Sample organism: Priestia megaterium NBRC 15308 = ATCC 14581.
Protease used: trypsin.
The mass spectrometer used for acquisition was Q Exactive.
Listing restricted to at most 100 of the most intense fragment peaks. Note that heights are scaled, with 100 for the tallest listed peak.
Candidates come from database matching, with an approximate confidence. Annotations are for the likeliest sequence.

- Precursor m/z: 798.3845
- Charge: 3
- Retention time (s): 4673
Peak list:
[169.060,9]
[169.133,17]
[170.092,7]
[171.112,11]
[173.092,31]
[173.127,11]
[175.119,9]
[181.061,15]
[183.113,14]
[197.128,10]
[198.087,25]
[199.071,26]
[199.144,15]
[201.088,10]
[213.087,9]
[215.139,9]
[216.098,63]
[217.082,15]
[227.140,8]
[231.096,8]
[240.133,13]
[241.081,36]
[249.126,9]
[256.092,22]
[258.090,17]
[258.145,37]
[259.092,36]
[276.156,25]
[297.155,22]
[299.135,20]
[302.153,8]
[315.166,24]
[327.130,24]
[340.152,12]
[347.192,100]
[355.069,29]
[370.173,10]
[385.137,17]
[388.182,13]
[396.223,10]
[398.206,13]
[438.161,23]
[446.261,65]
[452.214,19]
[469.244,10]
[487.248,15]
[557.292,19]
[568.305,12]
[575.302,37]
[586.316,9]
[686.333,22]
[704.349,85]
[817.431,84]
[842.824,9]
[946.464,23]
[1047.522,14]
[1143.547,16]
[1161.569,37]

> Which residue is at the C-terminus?
Lysine, K.

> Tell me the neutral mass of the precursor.
The expression (m/z − 1.00728) × 3 evaluates to 2392.132 Da.

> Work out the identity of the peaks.
171.112 (int VA) | 173.092 (b2) | 198.087 (int SQ-H2O) | 199.071 (int SE-H2O) | 199.144 (int VV) | 201.088 (int AE) | 213.087 (int TE-H2O) | 216.098 (int SQ) | 217.082 (int SE) | 231.096 (int TE) | 241.081 (int EE-H2O) | 258.145 (y2-H2O) | 259.092 (int EE) | 276.156 (y2) | 297.155 (int SQV-H2O) | 302.153 (int LMG) | 315.166 (int SQV) | 347.192 (y3) | 370.173 (b4-H2O) | 388.182 (b4) | 446.261 (y4) | 469.244 (b5-H2O) | 487.248 (b5) | 557.292 (y5-H2O) | 568.305 (b6-H2O) | 575.302 (y5) | 586.316 (b6) | 686.333 (y6-H2O) | 704.349 (y6) | 817.431 (y7) | 946.464 (y8) | 1047.522 (y9) | 1143.547 (y11-H2O) | 1161.569 (y11)

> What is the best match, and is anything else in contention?
* ATSQVVLMGSEEGGTEIEEVAEK: 0.99

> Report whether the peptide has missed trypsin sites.
No.

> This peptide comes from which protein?
Succinate--CoA ligase [ADP-forming] subunit beta (sucC, A0A0B6AYZ8), residues 117 to 139.

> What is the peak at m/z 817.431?
The peak at m/z 817.431 is y7: the last 7 residues (IEEVAEK), charge 1+.